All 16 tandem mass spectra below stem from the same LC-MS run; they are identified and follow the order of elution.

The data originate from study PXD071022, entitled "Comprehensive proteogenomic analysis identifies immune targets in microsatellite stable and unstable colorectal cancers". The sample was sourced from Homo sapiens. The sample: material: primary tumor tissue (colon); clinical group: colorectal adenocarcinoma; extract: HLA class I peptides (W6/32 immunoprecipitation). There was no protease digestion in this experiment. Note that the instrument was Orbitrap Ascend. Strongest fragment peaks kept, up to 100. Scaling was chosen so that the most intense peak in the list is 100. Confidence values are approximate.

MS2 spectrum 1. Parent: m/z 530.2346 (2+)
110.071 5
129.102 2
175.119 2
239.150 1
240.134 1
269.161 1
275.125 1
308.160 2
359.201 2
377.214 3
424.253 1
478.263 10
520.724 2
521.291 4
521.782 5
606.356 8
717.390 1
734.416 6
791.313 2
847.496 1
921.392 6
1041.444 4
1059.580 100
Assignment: HHEDGSQHI
How sure: probable, 85%
Mods: none
Protein's organism: Homo sapiens
Precursor neutral mass: 1058.455 Da
Labelled peaks:
m/z 110.071: immonium H
m/z 269.161: y2+
m/z 275.125: b2+
m/z 791.313: b7+

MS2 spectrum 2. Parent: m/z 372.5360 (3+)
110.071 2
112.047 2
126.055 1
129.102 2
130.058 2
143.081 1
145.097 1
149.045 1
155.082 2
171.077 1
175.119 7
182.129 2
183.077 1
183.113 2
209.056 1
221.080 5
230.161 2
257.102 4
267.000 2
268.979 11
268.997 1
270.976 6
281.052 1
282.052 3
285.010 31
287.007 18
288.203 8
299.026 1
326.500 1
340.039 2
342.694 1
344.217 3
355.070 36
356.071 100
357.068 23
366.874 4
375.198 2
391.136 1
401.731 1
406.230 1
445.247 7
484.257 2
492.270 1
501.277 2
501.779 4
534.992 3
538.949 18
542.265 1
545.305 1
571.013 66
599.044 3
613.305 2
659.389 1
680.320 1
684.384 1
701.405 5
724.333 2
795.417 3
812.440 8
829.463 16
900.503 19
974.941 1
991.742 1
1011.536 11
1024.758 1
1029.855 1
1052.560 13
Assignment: NTAQRQEIR
How sure: probable, 90%
Mods: none
Protein's organism: Homo sapiens
Precursor neutral mass: 1114.586 Da
Labelled peaks:
m/z 175.119: y1+
m/z 288.203: y2+
m/z 342.694: y5-NH3++
m/z 406.230: y6-H2O++
m/z 492.270: y8-H2O++
m/z 501.277: y8++
m/z 545.305: y4+
m/z 684.384: y5-NH3+
m/z 701.405: y5+
m/z 812.440: y6-NH3+
m/z 829.463: y6+
m/z 900.503: y7+

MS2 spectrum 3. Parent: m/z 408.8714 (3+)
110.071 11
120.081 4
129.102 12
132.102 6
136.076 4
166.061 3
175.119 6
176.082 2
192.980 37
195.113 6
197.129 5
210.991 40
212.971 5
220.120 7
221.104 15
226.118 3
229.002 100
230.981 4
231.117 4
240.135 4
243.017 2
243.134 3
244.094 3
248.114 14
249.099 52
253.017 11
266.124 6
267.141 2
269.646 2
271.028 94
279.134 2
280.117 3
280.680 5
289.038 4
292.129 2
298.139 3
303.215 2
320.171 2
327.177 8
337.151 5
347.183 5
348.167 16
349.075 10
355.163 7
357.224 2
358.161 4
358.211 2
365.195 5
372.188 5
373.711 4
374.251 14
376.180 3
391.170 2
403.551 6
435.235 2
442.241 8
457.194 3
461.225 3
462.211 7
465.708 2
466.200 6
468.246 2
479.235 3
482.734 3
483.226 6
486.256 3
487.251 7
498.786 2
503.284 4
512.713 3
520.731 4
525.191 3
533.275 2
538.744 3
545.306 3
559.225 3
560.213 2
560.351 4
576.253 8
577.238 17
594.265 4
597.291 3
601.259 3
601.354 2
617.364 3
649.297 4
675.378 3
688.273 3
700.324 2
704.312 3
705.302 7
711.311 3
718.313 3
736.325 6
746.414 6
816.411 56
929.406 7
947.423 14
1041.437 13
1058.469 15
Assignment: QHVNDQKDQL
How sure: confident, 99%
Mods: none
Protein's organism: Homo sapiens
Precursor neutral mass: 1223.592 Da
Labelled peaks:
m/z 110.071: immonium H
m/z 132.102: y1+
m/z 231.117: b4-H2O++
m/z 243.134: y2-NH3+
m/z 248.114: b2-H2O+
m/z 249.099: b2-NH3+
m/z 266.124: b2+
m/z 347.183: b3-H2O+
m/z 348.167: b3-NH3+
m/z 358.161: y3-NH3+
m/z 365.195: b3+
m/z 372.188: int. DQK
m/z 461.225: b4-H2O+
m/z 462.211: b4-NH3+
m/z 479.235: b4+
m/z 483.226: b8++
m/z 486.256: y4-NH3+
m/z 503.284: y4+
m/z 538.744: b9-NH3++
m/z 576.253: b5-H2O+
m/z 577.238: b5-NH3+
m/z 594.265: b5+
m/z 704.312: b6-H2O+
m/z 705.302: b6-NH3+
m/z 947.423: b8-H2O+
Apparently also in the isolation window: ETIHADSVAKR, charge 3, m/z 409.56; its peaks: y1+ 175.119, y2+ 303.215, y3+ 374.251, y5+ 560.351, y6+ 675.378, y7+ 746.414

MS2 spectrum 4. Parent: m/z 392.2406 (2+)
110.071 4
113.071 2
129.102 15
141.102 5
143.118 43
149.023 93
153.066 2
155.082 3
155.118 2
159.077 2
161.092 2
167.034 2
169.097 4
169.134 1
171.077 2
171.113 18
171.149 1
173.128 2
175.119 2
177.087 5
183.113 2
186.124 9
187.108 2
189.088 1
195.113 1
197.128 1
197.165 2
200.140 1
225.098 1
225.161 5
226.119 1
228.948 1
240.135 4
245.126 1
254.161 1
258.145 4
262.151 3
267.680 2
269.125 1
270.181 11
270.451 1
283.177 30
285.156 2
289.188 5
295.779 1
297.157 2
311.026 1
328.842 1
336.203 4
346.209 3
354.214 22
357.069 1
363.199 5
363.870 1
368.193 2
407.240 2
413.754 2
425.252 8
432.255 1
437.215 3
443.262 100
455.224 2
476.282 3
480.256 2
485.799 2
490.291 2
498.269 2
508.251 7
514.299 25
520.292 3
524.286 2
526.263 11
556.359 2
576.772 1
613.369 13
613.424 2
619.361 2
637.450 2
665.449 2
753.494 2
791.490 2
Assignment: AVVAPGKAA
How sure: confident, 99%
Mods: none
Protein's organism: Homo sapiens
Precursor neutral mass: 782.467 Da
Labelled peaks:
m/z 143.118: a2+
m/z 161.092: y2+
m/z 171.113: b2+
m/z 226.119: int. APG
m/z 270.181: b3+
m/z 283.177: int. PGK
m/z 289.188: y3+
m/z 346.209: y4+
m/z 354.214: int. APGK
m/z 443.262: y5+
m/z 514.299: y6+
m/z 613.369: y7+

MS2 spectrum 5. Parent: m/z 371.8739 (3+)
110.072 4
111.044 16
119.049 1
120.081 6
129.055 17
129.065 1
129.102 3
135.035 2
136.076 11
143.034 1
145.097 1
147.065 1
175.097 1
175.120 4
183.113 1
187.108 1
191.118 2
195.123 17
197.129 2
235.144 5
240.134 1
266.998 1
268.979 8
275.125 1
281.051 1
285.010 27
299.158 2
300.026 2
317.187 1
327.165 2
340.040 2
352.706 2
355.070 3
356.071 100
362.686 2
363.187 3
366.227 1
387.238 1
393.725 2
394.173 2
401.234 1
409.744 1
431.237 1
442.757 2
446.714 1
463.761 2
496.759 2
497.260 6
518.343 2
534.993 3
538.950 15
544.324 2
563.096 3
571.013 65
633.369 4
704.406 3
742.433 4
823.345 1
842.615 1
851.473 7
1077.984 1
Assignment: YVFADSKKR
How sure: probable, 90%
Mods: none
Protein's organism: Homo sapiens
Precursor neutral mass: 1112.600 Da
Labelled peaks:
m/z 120.081: immonium F
m/z 136.076: immonium Y
m/z 175.120: y1+
m/z 235.144: a2+
m/z 317.187: y5++
m/z 352.706: y6++
m/z 518.343: y4+
m/z 633.369: y5+
m/z 704.406: y6+
m/z 851.473: y7+

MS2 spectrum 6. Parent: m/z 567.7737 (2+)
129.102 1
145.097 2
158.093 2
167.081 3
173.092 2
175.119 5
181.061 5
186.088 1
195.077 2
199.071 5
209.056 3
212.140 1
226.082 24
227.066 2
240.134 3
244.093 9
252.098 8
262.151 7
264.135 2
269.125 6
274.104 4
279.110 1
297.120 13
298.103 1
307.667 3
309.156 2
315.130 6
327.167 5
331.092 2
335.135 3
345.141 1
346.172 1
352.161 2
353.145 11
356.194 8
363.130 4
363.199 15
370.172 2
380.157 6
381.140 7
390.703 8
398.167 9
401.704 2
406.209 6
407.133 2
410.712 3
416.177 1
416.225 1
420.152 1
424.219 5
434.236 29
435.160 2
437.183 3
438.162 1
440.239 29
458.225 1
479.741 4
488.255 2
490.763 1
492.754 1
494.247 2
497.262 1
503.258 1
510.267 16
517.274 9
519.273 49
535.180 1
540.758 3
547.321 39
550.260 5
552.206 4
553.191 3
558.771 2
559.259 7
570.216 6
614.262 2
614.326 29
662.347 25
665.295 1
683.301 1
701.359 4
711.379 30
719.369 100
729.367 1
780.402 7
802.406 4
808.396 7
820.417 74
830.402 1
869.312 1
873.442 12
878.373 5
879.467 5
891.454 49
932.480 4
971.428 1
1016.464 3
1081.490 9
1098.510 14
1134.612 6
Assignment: ENATGDLATSR
How sure: confident, 99%
Mods: none
Protein's organism: Homo sapiens
Precursor neutral mass: 1133.533 Da
Labelled peaks:
m/z 145.097: int. AT-CO
m/z 158.093: y1-NH3+
m/z 173.092: int. AT
m/z 175.119: y1+
m/z 186.088: int. NA
m/z 226.082: b2-H2O+
m/z 227.066: b2-NH3+
m/z 244.093: b2+
m/z 262.151: y2+
m/z 274.104: int. TGD
m/z 297.120: b3-H2O+
m/z 298.103: b3-NH3+
m/z 315.130: b3+
m/z 345.141: int. ATGD
m/z 346.172: y3-NH3+
m/z 363.199: y3+
m/z 398.167: b4-H2O+
m/z 401.704: y8-H2O++
m/z 410.712: y8++
m/z 416.177: b4+
m/z 416.225: y4-H2O+
m/z 434.236: y4+
m/z 494.247: y10-H2O++
m/z 547.321: y5+
m/z 558.771: precursor-H2O++
m/z 559.259: precursor-NH3++
m/z 570.216: b6-H2O+
m/z 662.347: y6+
m/z 683.301: b7-H2O+
m/z 701.359: y7-H2O+
m/z 719.369: y7+
m/z 802.406: y8-H2O+
m/z 820.417: y8+
m/z 873.442: y9-H2O+
m/z 891.454: y9+

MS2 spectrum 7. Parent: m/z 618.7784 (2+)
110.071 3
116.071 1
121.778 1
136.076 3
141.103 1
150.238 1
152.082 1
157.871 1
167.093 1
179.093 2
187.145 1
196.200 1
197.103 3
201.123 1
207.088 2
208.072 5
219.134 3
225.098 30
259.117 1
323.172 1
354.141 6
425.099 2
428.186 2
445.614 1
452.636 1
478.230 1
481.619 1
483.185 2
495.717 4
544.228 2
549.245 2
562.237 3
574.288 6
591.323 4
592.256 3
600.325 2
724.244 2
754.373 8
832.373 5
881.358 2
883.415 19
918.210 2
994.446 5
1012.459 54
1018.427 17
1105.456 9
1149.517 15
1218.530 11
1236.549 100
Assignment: SHEESREYSL
How sure: confident, 99%
Mods: none
Protein's organism: Homo sapiens
Precursor neutral mass: 1235.542 Da
Labelled peaks:
m/z 110.071: immonium H
m/z 136.076: immonium Y
m/z 197.103: a2+
m/z 201.123: y2-H2O+
m/z 207.088: b2-H2O+
m/z 219.134: y2+
m/z 225.098: b2+
m/z 354.141: b3+
m/z 428.186: b7++
m/z 483.185: b4+
m/z 544.228: b9-H2O++
m/z 754.373: y6+
m/z 883.415: y7+
m/z 994.446: y8-H2O+
m/z 1012.459: y8+
m/z 1018.427: b8+
m/z 1105.456: b9+
m/z 1149.517: y9+
m/z 1236.549: precursor+

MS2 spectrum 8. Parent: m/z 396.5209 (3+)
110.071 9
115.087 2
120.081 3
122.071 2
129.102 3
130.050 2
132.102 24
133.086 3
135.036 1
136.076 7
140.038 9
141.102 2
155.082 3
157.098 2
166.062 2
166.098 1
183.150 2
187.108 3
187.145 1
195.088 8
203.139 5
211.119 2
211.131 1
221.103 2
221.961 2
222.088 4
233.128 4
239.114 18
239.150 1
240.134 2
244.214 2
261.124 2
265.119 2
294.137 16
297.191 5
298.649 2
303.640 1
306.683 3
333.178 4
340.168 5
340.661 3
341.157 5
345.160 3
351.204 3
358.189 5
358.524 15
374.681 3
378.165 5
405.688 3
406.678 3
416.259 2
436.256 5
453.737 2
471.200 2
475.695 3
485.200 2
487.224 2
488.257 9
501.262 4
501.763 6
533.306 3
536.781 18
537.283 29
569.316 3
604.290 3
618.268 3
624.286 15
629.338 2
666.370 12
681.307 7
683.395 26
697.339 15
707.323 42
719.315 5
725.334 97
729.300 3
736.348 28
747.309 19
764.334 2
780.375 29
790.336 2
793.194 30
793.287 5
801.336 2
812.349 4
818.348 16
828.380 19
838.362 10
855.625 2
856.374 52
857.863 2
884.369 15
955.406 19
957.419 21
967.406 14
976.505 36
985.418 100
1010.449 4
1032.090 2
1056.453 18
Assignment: THDRNTMEAL
How sure: confident, 99%
Mods: none
Protein's organism: Homo sapiens
Precursor neutral mass: 1186.541 Da
Labelled peaks:
m/z 110.071: immonium H
m/z 132.102: y1+
m/z 203.139: y2+
m/z 211.119: a2+
m/z 221.103: b2-H2O+
m/z 239.114: b2+
m/z 303.640: b5-H2O++
m/z 487.224: int. DRNT
m/z 624.286: b5+
m/z 697.339: a6+
m/z 707.323: b6-H2O+
m/z 725.334: b6+
m/z 828.380: a7+
m/z 838.362: b7-H2O+
m/z 856.374: b7+
m/z 957.419: a8+
m/z 967.406: b8-H2O+
m/z 985.418: b8+
m/z 1056.453: b9+

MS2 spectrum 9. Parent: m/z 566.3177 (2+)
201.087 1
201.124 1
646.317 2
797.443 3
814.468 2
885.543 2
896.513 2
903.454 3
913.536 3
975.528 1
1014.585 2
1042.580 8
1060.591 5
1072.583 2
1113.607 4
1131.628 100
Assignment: RPRAVYAVEA
How sure: probable, 90%
Mods: none
Protein's organism: Homo sapiens
Precursor neutral mass: 1130.621 Da
Labelled peaks:
m/z 201.087: y2-H2O+
m/z 797.443: b7-NH3+
m/z 814.468: b7+
m/z 885.543: a8+
m/z 896.513: b8-NH3+
m/z 913.536: b8+
m/z 975.528: y9+
m/z 1014.585: a9+
m/z 1042.580: b9+
m/z 1131.628: precursor+

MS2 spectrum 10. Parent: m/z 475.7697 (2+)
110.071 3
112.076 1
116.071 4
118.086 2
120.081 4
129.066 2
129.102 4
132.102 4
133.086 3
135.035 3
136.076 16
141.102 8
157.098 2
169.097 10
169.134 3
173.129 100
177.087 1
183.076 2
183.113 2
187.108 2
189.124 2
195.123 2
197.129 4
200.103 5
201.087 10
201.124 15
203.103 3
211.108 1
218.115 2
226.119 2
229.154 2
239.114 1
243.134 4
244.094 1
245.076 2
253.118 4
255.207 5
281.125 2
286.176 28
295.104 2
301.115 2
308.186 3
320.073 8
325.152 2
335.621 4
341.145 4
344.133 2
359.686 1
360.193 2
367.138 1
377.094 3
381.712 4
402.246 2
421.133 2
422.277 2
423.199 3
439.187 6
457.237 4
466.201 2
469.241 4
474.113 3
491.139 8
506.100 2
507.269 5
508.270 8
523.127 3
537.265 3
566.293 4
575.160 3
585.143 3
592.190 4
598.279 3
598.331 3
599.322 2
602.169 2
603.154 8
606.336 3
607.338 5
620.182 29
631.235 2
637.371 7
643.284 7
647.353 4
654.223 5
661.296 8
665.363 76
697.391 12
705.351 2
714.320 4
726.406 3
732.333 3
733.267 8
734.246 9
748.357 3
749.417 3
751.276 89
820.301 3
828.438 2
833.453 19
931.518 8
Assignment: KPNEPVPAV
How sure: probable, 95%
Mods: none
Protein's organism: Homo sapiens
Precursor neutral mass: 949.525 Da
Labelled peaks:
m/z 118.086: y1+
m/z 189.124: y2+
m/z 226.119: b4-H2O++
m/z 286.176: y3+
m/z 341.145: int. PNE
m/z 381.712: b7++
m/z 469.241: b4+
m/z 537.265: int. PNEPV
m/z 566.293: b5+
m/z 637.371: a6+
m/z 647.353: b6-H2O+
m/z 665.363: b6+
m/z 833.453: b8+

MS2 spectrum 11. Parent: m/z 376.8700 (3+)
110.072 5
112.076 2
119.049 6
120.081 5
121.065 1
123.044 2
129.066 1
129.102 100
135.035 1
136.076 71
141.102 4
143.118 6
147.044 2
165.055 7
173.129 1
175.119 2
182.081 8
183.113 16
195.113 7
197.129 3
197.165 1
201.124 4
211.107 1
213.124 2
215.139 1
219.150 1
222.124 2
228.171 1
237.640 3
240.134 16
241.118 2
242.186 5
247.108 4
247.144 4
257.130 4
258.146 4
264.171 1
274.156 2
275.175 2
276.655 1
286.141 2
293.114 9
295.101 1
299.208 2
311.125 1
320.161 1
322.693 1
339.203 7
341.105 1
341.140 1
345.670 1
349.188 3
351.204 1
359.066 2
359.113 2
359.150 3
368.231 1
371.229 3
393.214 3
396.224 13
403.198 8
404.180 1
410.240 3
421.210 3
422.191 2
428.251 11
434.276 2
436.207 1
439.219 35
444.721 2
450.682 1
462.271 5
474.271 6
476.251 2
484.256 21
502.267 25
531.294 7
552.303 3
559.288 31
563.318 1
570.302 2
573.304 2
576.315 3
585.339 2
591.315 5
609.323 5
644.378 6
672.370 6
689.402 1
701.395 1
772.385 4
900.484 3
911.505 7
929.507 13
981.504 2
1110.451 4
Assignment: EVKYGIKEY
How sure: confident, 99%
Mods: none
Protein's organism: Homo sapiens
Precursor neutral mass: 1127.588 Da
Labelled peaks:
m/z 136.076: immonium Y
m/z 182.081: y1+
m/z 201.124: a2+
m/z 211.107: b2-H2O+
m/z 228.171: int. VK
m/z 240.134: int. KE-H2O
m/z 242.186: int. IK
m/z 258.146: int. KE
m/z 276.655: y4++
m/z 293.114: y2-H2O+
m/z 299.208: int. GIK
m/z 311.125: y2+
m/z 339.203: b3-H2O+
m/z 349.188: int. KYG
m/z 371.229: int. IKE
m/z 421.210: y3-H2O+
m/z 422.191: y3-NH3+
m/z 428.251: int. GIKE
m/z 439.219: y3+
m/z 462.271: int. KYGI
m/z 502.267: b4-H2O+
m/z 552.303: y4+
m/z 559.288: b5-H2O+
m/z 591.315: y5-H2O+
m/z 609.323: y5+
m/z 672.370: b6-H2O+
m/z 772.385: y6+
m/z 900.484: y7+
m/z 929.507: b8-H2O+

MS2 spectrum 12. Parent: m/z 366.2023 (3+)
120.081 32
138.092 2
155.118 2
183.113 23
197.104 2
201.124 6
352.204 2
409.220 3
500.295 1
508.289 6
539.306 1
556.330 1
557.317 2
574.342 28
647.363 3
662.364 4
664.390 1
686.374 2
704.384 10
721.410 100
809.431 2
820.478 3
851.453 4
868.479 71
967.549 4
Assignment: EVFGRVSRF
How sure: confident, 99%
Mods: none
Protein's organism: Homo sapiens
Precursor neutral mass: 1095.585 Da
Labelled peaks:
m/z 120.081: immonium F
m/z 201.124: a2+
m/z 352.204: y6-H2O++
m/z 409.220: y3+
m/z 508.289: y4+
m/z 647.363: y5-NH3+
m/z 664.390: y5+
m/z 704.384: y6-NH3+
m/z 721.410: y6+
m/z 851.453: y7-NH3+
m/z 868.479: y7+
m/z 967.549: y8+

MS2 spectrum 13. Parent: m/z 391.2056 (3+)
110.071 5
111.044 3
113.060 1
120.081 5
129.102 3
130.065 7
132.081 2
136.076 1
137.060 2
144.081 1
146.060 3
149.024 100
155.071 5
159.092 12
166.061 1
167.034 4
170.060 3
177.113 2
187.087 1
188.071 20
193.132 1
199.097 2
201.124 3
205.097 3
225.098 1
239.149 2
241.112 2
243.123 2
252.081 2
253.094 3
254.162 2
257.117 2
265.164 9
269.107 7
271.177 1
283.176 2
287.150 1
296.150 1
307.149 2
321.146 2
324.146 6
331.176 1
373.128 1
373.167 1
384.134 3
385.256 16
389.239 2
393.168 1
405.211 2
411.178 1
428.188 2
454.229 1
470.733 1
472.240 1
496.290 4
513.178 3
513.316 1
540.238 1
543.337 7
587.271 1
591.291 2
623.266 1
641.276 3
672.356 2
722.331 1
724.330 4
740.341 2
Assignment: WHSFTQPRL
How sure: confident, 98%
Mods: none
Precursor neutral mass: 1170.595 Da
Labelled peaks:
m/z 110.071: immonium H
m/z 120.081: immonium F
m/z 159.092: immonium W
m/z 193.132: y3++
m/z 271.177: y2-NH3+
m/z 296.150: a2+
m/z 321.146: b5-H2O++
m/z 324.146: b2+
m/z 385.256: y3+
m/z 393.168: b3-H2O+
m/z 411.178: b3+
m/z 496.290: y4-NH3+
m/z 513.316: y4+
m/z 540.238: b4-H2O+
Apparently also in the isolation window: MHDEKVDLW, charge 3, m/z 391.52; its peaks: y1+ 205.097, b2+ 269.107, b3+ 384.134, b4+ 513.178, b5+ 641.276, b6+ 740.341

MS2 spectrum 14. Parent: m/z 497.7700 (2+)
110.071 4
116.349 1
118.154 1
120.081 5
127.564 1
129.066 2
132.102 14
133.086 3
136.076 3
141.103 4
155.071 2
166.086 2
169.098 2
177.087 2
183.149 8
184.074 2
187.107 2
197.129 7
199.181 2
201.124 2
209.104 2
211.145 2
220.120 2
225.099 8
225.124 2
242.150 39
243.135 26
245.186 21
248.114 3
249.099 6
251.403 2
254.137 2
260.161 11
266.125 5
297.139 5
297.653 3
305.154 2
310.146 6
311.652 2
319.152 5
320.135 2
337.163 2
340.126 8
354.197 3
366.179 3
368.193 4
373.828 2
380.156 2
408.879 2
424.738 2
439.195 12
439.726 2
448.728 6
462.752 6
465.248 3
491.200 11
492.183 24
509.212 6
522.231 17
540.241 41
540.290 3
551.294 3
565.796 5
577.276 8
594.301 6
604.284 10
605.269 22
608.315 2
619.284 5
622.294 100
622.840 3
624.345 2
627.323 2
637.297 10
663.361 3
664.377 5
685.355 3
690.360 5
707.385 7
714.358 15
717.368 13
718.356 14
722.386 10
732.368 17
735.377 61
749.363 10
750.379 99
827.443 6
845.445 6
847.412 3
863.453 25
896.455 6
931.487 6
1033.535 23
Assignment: QHAGDLLQL
How sure: confident, 99%
Mods: none
Protein's organism: Homo sapiens
Precursor neutral mass: 993.525 Da
Labelled peaks:
m/z 110.071: immonium H
m/z 129.066: int. AG
m/z 132.102: y1+
m/z 209.104: int. HA
m/z 242.150: y2-H2O+
m/z 243.135: y2-NH3+
m/z 248.114: b2-H2O+
m/z 249.099: b2-NH3+
m/z 260.161: y2+
m/z 266.125: b2+
m/z 311.652: b6++
m/z 319.152: b3-H2O+
m/z 320.135: b3-NH3+
m/z 337.163: b3+
m/z 368.193: b7++
m/z 424.738: y8-H2O++
m/z 491.200: b5-H2O+
m/z 492.183: b5-NH3+
m/z 509.212: b5+
m/z 594.301: a6+
m/z 604.284: b6-H2O+
m/z 605.269: b6-NH3+
m/z 622.294: b6+
m/z 707.385: a7+
m/z 717.368: b7-H2O+
m/z 718.356: b7-NH3+
m/z 735.377: b7+
Apparently also in the isolation window: SHDVTPIIL, charge 2, m/z 497.78; its peaks: b2+ 225.099, y2+ 245.186, b3+ 340.126, b4+ 439.195, b5+ 540.241, b6+ 637.297, b7+ 750.379

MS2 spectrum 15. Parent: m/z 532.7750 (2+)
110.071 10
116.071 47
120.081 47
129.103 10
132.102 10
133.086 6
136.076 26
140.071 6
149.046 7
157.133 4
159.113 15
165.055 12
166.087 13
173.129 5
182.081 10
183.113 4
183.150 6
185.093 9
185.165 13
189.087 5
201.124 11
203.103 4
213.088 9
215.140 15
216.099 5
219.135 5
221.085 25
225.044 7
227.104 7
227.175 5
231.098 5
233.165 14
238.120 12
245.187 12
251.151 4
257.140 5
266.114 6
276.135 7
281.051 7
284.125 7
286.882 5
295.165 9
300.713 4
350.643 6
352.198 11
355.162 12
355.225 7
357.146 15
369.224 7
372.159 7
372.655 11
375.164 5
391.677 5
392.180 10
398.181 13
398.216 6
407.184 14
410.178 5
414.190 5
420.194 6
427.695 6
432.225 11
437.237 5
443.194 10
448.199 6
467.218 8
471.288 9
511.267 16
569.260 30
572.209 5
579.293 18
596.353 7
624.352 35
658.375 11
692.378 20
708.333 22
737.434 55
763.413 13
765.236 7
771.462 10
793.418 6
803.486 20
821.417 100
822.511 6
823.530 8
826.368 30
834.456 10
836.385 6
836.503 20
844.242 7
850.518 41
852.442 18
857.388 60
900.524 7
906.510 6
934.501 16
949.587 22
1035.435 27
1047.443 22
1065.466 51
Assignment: ETAAIFHYL
How sure: confident, 99%
Mods: none
Protein's organism: Homo sapiens
Precursor neutral mass: 1063.535 Da
Labelled peaks:
m/z 110.071: immonium H
m/z 120.081: immonium F
m/z 132.102: y1+
m/z 136.076: immonium Y
m/z 203.103: a2+
m/z 213.088: b2-H2O+
m/z 231.098: b2+
m/z 284.125: b3-H2O+
m/z 295.165: y2+
m/z 355.162: b4-H2O+
m/z 432.225: y3+
m/z 579.293: y4+
m/z 692.378: y5+
m/z 763.413: y6+
m/z 834.456: y7+

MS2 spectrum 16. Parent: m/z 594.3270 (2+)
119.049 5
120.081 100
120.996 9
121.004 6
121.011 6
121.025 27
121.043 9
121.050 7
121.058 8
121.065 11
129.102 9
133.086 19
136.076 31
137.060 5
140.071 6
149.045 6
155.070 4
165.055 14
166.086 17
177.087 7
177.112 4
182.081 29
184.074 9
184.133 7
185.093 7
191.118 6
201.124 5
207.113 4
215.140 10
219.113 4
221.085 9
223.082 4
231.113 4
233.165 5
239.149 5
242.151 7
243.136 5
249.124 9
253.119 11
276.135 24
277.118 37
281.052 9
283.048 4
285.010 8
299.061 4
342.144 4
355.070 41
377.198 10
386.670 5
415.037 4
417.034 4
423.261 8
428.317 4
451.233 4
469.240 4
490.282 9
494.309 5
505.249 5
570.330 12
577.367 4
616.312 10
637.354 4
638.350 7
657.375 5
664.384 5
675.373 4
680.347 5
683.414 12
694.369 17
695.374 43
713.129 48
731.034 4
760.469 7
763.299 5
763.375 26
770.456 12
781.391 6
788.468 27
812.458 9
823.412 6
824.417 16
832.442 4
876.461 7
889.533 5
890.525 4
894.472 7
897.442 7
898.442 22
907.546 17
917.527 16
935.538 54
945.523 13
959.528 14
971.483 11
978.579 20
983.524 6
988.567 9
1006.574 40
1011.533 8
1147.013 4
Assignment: EIIRYIFAY
How sure: confident, 99%
Mods: none
Protein's organism: Homo sapiens
Precursor neutral mass: 1186.639 Da
Labelled peaks:
m/z 120.081: immonium F
m/z 136.076: immonium Y
m/z 182.081: y1+
m/z 215.140: a2+
m/z 243.136: b2+
m/z 253.119: y2+
m/z 494.309: b4-H2O+
m/z 657.375: b5-H2O+
m/z 760.469: a6+
m/z 770.456: b6-H2O+
m/z 788.468: b6+
m/z 832.442: y6+
m/z 907.546: a7+
m/z 917.527: b7-H2O+
m/z 935.538: b7+
m/z 945.523: y7+
m/z 978.579: a8+
m/z 988.567: b8-H2O+
m/z 1006.574: b8+
Apparently also in the isolation window: ESFEGFIARM, charge 2, m/z 593.78; its peaks: y3+ 377.198, y4+ 490.282, y5+ 637.354, y6+ 694.369, y7+ 823.412